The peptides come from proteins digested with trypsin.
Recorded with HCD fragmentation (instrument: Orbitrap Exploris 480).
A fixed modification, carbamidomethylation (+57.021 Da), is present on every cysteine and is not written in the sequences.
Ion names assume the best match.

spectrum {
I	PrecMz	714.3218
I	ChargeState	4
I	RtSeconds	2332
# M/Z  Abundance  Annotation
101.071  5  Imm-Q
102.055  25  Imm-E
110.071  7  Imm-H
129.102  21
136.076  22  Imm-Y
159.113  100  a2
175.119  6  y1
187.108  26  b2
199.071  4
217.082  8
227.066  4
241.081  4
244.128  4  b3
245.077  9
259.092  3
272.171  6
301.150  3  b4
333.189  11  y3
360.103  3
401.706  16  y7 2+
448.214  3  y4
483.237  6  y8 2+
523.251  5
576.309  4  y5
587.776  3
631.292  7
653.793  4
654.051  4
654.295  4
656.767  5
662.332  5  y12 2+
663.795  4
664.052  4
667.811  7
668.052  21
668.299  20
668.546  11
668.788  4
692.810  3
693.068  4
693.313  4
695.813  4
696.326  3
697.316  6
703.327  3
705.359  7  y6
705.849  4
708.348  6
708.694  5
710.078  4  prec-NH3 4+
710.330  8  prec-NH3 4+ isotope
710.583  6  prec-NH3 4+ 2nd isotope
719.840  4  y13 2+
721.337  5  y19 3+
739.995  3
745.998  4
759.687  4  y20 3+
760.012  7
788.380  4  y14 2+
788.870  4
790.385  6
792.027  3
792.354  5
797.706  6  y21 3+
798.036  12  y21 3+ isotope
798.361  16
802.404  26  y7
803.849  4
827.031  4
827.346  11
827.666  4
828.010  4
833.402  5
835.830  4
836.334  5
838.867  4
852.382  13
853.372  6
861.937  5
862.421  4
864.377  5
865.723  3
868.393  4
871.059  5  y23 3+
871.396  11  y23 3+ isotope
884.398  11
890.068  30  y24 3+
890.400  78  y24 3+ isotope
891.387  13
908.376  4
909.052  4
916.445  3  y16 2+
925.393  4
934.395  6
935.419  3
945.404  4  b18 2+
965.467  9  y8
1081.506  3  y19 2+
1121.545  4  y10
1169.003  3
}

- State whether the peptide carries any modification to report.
  None to report.

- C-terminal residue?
  Arginine [R].

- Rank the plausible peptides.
  SVGGYNDDTNKQHDTTGVYPEKDTGR - very likely, 90%

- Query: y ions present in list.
  y1, y3, y4, y5, y6, y7, y8, y10, y12, y13, y14, y16, y19, y20, y21, y23 and y24.

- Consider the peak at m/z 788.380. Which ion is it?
  The peak at m/z 788.380 is assigned to y14 2+, which represents the last 14 residues (HDTTGVYPEKDTGR), charge 2+.